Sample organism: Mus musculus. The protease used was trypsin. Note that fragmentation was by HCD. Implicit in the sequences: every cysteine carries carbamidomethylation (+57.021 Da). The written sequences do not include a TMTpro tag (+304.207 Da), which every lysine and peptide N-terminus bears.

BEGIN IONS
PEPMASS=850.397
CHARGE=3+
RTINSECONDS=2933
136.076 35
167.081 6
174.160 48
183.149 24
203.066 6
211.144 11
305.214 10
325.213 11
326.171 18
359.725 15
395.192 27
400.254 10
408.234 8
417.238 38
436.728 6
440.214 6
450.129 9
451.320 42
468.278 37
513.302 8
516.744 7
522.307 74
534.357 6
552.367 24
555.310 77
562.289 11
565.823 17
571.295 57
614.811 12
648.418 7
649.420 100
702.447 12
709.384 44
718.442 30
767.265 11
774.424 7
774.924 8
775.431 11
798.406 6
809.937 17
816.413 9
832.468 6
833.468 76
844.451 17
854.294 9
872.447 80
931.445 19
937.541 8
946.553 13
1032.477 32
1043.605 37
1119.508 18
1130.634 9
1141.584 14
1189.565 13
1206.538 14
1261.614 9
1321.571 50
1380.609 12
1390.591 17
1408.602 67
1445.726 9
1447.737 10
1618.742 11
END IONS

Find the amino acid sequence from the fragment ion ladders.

A neutral mass of 2548.169 Da follows from the precursor at m/z 850.397 with charge 3+.

We read the y series from the C-terminus, starting from water plus a proton (19.018):
y1 451.320: +432.302 = K(+304.21)
y2 552.367: +101.047 = T
y3 649.420: +97.053 = P
y4 816.413: +166.993 = S(+79.97)
y5 931.445: +115.032 = D
y7 1141.584: +210.139 = possibly L/I + P (order not shown)
From the last y ion up to MH+: 1407.59 = a gap (residues unknown)

Start at 1.007 (a proton) and follow the b series from the N-terminus:
b1 468.278: +467.271 = Y with the terminal +304.21
b2 555.310: +87.032 = S
b4 709.384: +154.074 = possibly G + P (order not shown)
b5 872.447: +163.063 = Y
b6 1032.477: +160.030 = C(+57.02)
b7 1119.508: +87.031 = S
b8 1206.538: +87.030 = S
b9 1321.571: +115.033 = D
b10 1408.602: +87.031 = S
b12 1618.742: +210.140 = possibly L/I + P (order not shown)

These singly charged ions give only part of the sequence: YS[154.074 Da]YCSSDS[210.140 Da]DS[+79.9663]PTK.

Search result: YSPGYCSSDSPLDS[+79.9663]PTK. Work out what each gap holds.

PG accounts for the 154.074 gap (calc. 154.074).
PL accounts for the 210.140 gap (calc. 210.137).
The peptide's calculated mass is 2548.169 Da.

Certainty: 99%
Interpreted peaks: [(136.076, "Y immonium"), (183.149, "int PL-CO"), (203.066, "int SD"), (211.144, "int PL"), (305.214, "cleaved tag"), (325.213, "y3 2+"), (326.171, "int PLD"), (359.725, "y4-H3PO4 2+"), (417.238, "y5-H3PO4 2+"), (450.129, "int CSSD"), (451.320, "y1"), (468.278, "b1"), (522.307, "y7-H3PO4 2+"), (534.357, "y2-H2O"), (552.367, "y2"), (555.310, "b2"), (562.289, "y7-H2O 2+"), (565.823, "y8-H3PO4 2+"), (571.295, "y7 2+"), (614.811, "y8 2+"), (649.420, "y3"), (709.384, "b4"), (718.442, "y4-H3PO4"), (798.406, "y4-H2O"), (816.413, "y4"), (833.468, "y5-H3PO4"), (844.451, "a5"), (872.447, "b5"), (931.445, "y5"), (946.553, "y6-H3PO4"), (1032.477, "b6"), (1043.605, "y7-H3PO4"), (1119.508, "b7"), (1130.634, "y8-H3PO4"), (1141.584, "y7"), (1206.538, "b8"), (1321.571, "b9"), (1380.609, "a10"), (1390.591, "b10-H2O"), (1408.602, "b10"), (1618.742, "b12")]